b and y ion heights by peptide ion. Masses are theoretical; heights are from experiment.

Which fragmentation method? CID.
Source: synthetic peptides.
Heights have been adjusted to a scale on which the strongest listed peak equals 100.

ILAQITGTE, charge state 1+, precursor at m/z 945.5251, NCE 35
407.18 : 6% (y_4)
426.27 : 34% (b_4)
520.26 : 23% (y_5)
539.36 : 73% (b_5)
640.40 : 52% (b_6)
648.32 : 21% (y_6)
697.42 : 52% (b_7)
719.36 : 28% (y_7)
798.47 : 100% (b_8)
832.44 : 12% (y_8)

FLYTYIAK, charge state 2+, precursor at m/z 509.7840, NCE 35
218.15 : 1% (y_2)
261.16 : 30% (b_2)
379.71 : 4% (y_6++)
424.22 : 5% (b_3)
436.25 : 1% (y_7++)
494.30 : 3% (y_4)
595.34 : 11% (y_5)
758.41 : 100% (y_6)
801.42 : 1% (b_6)
871.49 : 3% (y_7)
872.46 : 2% (b_7)

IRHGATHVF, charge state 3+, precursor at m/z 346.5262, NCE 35
166.09 : 24% (y_1)
204.13 : 3% (b_3++)
232.64 : 2% (b_4++)
265.15 : 13% (y_2)
268.16 : 5% (b_5++)
270.19 : 2% (b_2)
316.16 : 2% (y_6++)
384.69 : 2% (y_7++)
387.21 : 100% (b_7++)
407.25 : 4% (b_3)
436.75 : 37% (b_8++)
462.74 : 4% (y_8++)
503.26 : 4% (y_4)
535.31 : 1% (b_5)
631.32 : 2% (y_6)
636.36 : 2% (b_6)

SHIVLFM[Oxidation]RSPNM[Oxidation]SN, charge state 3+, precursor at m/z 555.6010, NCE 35
220.09 : 7% (y_2)
225.10 : 3% (b_2)
338.18 : 2% (b_3)
349.21 : 4% (b_6++)
367.13 : 4% (y_3)
422.72 : 9% (b_7++)
437.25 : 2% (b_4)
481.17 : 3% (y_4)
484.70 : 5% (y_8++)
500.77 : 30% (b_8++)
544.29 : 84% (b_9++)
550.33 : 3% (b_5)
578.22 : 12% (y_5)
592.82 : 3% (b_10++)
649.84 : 25% (b_11++)
664.31 : 2% (y_11++)
665.26 : 10% (y_6)
697.40 : 2% (b_6)
720.85 : 2% (y_12++)
723.36 : 85% (b_12++)
766.87 : 100% (b_13++)
821.36 : 4% (y_7)

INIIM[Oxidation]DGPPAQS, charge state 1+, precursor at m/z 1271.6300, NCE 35
499.25 : 30% (y_5)
556.27 : 11% (y_6)
671.30 : 7% (y_7)
716.36 : 11% (b_6)
773.39 : 3% (b_7)
818.33 : 18% (y_8)
870.44 : 6% (b_8)
931.42 : 2% (y_9)
967.49 : 2% (b_9)
1038.53 : 30% (b_10)
1044.50 : 1% (y_10)
1158.55 : 1% (y_11)
1166.59 : 100% (b_11)

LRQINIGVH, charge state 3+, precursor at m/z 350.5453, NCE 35
135.60 : 2% (b_2++)
156.08 : 10% (y_1)
199.63 : 3% (b_3++)
213.13 : 10% (y_4++)
255.15 : 11% (y_2)
256.17 : 19% (b_4++)
270.19 : 19% (b_2)
312.17 : 100% (y_3)
313.19 : 81% (b_5++)
326.69 : 14% (y_6++)
369.73 : 49% (b_6++)
390.72 : 5% (y_7++)
398.25 : 21% (b_3)
425.25 : 65% (y_4)
468.77 : 8% (y_8++)
511.34 : 19% (b_4)
539.29 : 33% (y_5)
625.38 : 29% (b_5)

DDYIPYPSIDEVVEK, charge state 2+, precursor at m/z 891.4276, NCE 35
394.12 : 21% (b_3)
507.21 : 19% (b_4)
508.27 : 3% (y_9++)
589.80 : 3% (y_10++)
638.33 : 9% (y_11++)
694.87 : 6% (y_12++)
767.32 : 5% (b_6)
776.40 : 5% (y_13++)
864.38 : 1% (b_7)
918.48 : 2% (y_8)
1015.53 : 16% (y_9)
1178.59 : 2% (y_10)
1275.65 : 100% (y_11)

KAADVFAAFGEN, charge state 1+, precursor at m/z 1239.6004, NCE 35
466.19 : 2% (y_4)
485.27 : 3% (b_5)
537.23 : 2% (y_5)
632.34 : 14% (b_6)
703.38 : 22% (b_7)
755.34 : 13% (y_7)
774.41 : 29% (b_8)
921.48 : 79% (b_9)
978.50 : 20% (b_10)
1107.55 : 100% (b_11)

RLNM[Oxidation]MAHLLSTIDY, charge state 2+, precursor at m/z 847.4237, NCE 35
297.11 : 2% (y_2)
410.19 : 2% (y_3)
435.71 : 15% (b_7++)
481.25 : 2% (y_8++)
492.25 : 27% (b_8++)
511.24 : 2% (y_4)
516.77 : 3% (y_9++)
531.27 : 3% (b_4)
548.79 : 48% (b_9++)
582.29 : 1% (y_10++)
592.31 : 15% (b_10++)
598.27 : 6% (y_5)
642.83 : 10% (b_11++)
655.81 : 2% (y_11++)
662.31 : 4% (b_5)
699.37 : 13% (b_12++)
711.36 : 6% (y_6)
712.83 : 6% (y_12++)
733.35 : 15% (b_6)
756.89 : 100% (b_13++)
769.37 : 1% (y_13++)
824.44 : 16% (y_7)
870.41 : 13% (b_7)
961.50 : 6% (y_8)
983.49 : 19% (b_8)
1032.54 : 5% (y_9)
1096.58 : 24% (b_9)
1183.61 : 5% (b_10)
1397.74 : 2% (b_12)

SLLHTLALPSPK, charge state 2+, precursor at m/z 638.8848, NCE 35
201.12 : 5% (b_2)
244.17 : 15% (y_2)
314.21 : 2% (b_3)
331.20 : 4% (y_3)
428.25 : 40% (y_4)
451.27 : 28% (b_4)
473.79 : 62% (b_9++)
482.28 : 84% (y_9++)
538.83 : 57% (y_10++)
541.33 : 36% (y_5)
552.31 : 29% (b_5)
595.37 : 4% (y_11++)
612.37 : 52% (y_6)
665.40 : 18% (b_6)
725.46 : 53% (y_7)
736.44 : 28% (b_7)
826.50 : 100% (y_8)
849.52 : 54% (b_8)
946.57 : 6% (b_9)
963.56 : 46% (y_9)
1033.60 : 10% (b_10)
1076.65 : 9% (y_10)